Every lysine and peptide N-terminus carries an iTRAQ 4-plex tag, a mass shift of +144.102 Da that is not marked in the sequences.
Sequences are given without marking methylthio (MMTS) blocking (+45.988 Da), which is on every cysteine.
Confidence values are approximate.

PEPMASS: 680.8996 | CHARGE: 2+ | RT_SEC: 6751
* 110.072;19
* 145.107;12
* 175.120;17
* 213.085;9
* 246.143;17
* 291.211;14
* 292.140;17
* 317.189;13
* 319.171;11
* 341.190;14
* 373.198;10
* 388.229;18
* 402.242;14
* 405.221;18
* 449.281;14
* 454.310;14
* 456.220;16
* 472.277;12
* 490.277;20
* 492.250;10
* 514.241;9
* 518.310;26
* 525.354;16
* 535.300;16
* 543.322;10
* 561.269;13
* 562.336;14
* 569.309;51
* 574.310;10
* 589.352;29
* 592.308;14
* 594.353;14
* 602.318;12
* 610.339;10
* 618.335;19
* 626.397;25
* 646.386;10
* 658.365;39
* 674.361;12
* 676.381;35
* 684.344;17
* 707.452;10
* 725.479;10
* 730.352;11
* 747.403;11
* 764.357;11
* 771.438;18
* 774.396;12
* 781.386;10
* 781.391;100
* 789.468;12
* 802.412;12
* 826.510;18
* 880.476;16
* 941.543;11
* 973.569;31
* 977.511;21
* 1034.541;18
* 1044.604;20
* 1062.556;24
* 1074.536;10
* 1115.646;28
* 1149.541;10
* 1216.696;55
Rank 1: TAAFTVPLLQR
Chance of being right: 0.99
Monoisotopic mass: 1359.7996 Da | Explained intensity: 20% | Cleavages seen: 7 of 10 | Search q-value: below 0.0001 | Source protein: Phosphoglycolate phosphatase (DN052_12440, A0A2W1K0Z0) | Residues: 124-134 | Taxon: Acidithiobacillus ferrooxidans | Measured neutral mass: 1359.785 Da | Order not shown by the fragments: P7-Q10
Peaks accounted for:
973.569  y8
1115.646  y10
626.397  y5
1044.604  y9
618.335  b5-H2O
388.229  b3
826.510  y7
175.120  y1
535.300  b4
317.189  b2
145.107  cleaved tag
725.479  y6

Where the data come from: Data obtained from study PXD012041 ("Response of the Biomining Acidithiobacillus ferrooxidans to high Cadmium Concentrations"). The sample was taken from Acidithiobacillus ferrooxidans ATCC 53993. The study asks how the biomining acidophile Acidithiobacillus ferrooxidans ATCC 53993 copes with high cadmium concentrations. Cells grown without cadmium, cells adapted to 100 mM CdSO4 and cells given a 60 min shock in 75 mM CdSO4 were compared by iTRAQ 4-plex quantitative proteomics. The three labelled samples were pooled into one mix, which was injected three times as technical replicates. Sample details: strain: ATCC 53993; material: cells; itraq mix: control (114), adapted to 100 mM CdSO4 (115), 60 min shock in 75 mM CdSO4 (116). The protease used was trypsin. The peptides were measured on TripleTOF 5600.